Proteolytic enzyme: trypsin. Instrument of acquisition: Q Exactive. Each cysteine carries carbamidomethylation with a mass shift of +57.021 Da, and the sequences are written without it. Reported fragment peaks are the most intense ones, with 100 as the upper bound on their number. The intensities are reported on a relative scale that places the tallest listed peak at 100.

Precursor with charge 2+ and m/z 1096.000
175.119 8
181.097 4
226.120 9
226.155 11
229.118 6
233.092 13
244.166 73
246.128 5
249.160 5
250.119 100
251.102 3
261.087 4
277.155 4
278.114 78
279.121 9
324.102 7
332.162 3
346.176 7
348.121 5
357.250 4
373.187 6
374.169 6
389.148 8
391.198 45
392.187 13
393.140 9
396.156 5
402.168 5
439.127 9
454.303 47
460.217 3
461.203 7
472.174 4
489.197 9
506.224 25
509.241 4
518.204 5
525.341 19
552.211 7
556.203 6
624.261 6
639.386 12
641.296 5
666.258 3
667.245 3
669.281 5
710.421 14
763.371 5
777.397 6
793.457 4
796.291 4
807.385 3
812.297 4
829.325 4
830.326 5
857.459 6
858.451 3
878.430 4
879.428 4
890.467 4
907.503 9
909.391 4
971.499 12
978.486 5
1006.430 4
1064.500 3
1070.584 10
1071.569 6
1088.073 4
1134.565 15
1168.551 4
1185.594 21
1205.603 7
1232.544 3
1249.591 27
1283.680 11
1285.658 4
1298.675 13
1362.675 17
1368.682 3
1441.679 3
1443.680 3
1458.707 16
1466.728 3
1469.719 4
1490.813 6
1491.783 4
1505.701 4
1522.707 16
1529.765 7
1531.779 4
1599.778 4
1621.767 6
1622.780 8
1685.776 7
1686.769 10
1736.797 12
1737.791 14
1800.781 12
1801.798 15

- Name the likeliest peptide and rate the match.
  {"NYIDYCIDYNMANSPLPK": "99%"}

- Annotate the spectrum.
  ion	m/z
y2-H2O+	226.16
internal ID	229.12
y2+	244.17
internal YI-CO	249.16
a2+	250.12
b2-NH3+	261.09
internal YI	277.16
b2+	278.11
internal YC	324.10
y3+	357.25
b3-H2O+	373.19
b3-NH3+	374.17
internal CID	389.15
b3+	391.20
internal DYN	393.14
internal DYC	439.13
y4+	454.30
b4-NH3+	489.20
b4+	506.22
internal IDYC	552.21
b6-NH3+	812.30
b6+	829.33
y8+	857.46
y9+	971.50
y10+	1134.57
y11+	1249.59
y12+	1362.68
y13+	1522.71
y14+	1685.78
y14+ isotope	1686.77
y15+	1800.78
y15+ isotope	1801.80

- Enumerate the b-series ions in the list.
  b2, b3, b4 and b6.

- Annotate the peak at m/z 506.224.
  m/z 506.224 is identified as b4+, representing the first 4 residues (NYID), charge 1+.

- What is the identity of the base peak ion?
  m/z 250.119 is due to a2+, that is, the first 2 residues (NY), charge 1+, minus CO.